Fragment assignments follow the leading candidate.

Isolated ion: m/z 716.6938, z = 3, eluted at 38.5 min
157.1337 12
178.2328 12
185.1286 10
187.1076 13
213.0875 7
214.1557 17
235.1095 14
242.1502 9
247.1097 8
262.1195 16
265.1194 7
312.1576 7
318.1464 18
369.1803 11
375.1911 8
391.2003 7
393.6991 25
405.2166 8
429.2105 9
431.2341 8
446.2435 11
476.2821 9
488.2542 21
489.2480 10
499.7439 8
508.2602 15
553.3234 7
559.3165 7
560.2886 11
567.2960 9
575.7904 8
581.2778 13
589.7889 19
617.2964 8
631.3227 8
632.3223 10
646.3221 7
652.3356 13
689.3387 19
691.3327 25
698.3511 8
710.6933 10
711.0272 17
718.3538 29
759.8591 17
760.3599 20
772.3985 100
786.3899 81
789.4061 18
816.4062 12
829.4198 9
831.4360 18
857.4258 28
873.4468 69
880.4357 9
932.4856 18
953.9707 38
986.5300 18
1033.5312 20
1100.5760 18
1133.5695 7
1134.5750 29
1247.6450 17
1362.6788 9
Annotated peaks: 632.3223 y7, 689.3387 y8, 786.3899 y9, 393.6991 y9++, 857.4258 y10, 429.2105 y10++, 1133.5695 y12, 567.2960 y12++, 691.3327 y14++, 759.8591 y15++, 816.4062 y16++, 880.4357 y17++, 953.9707 y18++, 242.1502 b2, 508.2602 b8++, 589.7889 b9++, 646.3221 b10++, 1362.6788 b11, 499.7439 b8-NH3++, 581.2778 b9-NH3++, 214.1557 a2, 710.6933 parent-H2O+++, 711.0272 parent-NH3+++, 760.3599 y15++ isotope
Interpretation: QIFQLHPEYIAPGGNAAGSR and a sodium ion in place of a proton (+21.982 Da), position not fixed by the fragments
How sure: good
Precursor neutral mass: 2147.060 Da

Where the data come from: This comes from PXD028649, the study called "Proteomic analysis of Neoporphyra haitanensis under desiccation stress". The analysed material came from Pyropia haitanensis. Sample conditions: material: thalli; treatment: hydrated (control). The protease here was trypsin. Peptides were fragmented with HCD and the spectra were recorded on Orbitrap Fusion Lumos.